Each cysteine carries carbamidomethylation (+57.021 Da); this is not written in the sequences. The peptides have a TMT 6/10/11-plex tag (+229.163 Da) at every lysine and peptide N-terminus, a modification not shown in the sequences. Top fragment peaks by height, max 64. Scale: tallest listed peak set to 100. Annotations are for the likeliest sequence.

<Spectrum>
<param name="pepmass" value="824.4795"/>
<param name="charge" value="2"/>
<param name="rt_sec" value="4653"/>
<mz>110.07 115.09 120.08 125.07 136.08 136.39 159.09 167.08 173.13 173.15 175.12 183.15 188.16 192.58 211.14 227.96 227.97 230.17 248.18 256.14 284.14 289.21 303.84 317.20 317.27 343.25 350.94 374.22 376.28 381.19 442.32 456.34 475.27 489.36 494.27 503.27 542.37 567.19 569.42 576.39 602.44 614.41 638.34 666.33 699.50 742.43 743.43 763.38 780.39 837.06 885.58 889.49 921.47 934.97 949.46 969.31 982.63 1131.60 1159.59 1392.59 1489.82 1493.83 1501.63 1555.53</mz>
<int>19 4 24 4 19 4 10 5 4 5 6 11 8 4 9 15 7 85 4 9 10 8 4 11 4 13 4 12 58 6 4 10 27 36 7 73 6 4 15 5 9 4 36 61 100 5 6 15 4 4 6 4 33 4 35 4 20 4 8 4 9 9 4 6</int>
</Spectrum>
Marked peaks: immonium Y 136.08, immonium W 159.09, internal-PI-CO 183.15, internal-PI 211.14, intact tag 230.17, internal-PW-CO 256.14, internal-PW 284.14, a(1) 289.21, b(1) 317.20, b(2) 374.22, y(1) 376.28, internal-PWP 381.19, a(3) 475.27, y(2) 489.36, internal-PWPI 494.27, b(3) 503.27, y(3) 602.44, a(4) 638.34, b(4) 666.33, y(4) 699.50, b(5) 763.38, y(5) 885.58, a(6) 921.47, b(6) 949.46, y(6) 982.63, a(8) 1131.60, b(8) 1159.59
Top candidate: SGEYPWPIIK
ID confidence: 0.99
Alternative assignments: n/a
Calculated mass: 1646.9438 Da
Error: +0.4 ppm
Backbone bonds with an ion: 9 of 9
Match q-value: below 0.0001
Protein: Medium-chain specific acyl-CoA dehydrogenase, mitochondrial (Mcad, Q9VSA3)
Position in protein: 66-75
Species: Drosophila melanogaster
Precursor neutral mass: 1646.944 Da

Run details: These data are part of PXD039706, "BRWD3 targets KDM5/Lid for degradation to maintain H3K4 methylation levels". The analysed material came from Drosophila melanogaster. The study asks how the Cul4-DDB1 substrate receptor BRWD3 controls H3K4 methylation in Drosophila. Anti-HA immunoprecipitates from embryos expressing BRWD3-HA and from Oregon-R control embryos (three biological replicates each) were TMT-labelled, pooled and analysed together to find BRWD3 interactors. Proteolysis was carried out with trypsin. The instrument in this experiment was Orbitrap Fusion; ions were fragmented by HCD.